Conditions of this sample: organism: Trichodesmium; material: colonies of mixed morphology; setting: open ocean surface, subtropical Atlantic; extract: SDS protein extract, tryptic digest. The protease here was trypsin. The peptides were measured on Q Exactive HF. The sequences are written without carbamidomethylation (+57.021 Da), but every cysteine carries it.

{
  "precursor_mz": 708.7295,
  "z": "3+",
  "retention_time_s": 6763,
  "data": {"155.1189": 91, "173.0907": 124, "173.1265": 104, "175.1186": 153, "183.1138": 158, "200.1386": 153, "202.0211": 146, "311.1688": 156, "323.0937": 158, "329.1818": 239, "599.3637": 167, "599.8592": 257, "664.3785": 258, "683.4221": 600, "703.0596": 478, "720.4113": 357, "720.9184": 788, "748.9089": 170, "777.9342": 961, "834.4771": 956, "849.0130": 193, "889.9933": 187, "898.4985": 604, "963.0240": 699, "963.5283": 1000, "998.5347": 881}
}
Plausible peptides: no confident match
Measured neutral mass: 2123.167 Da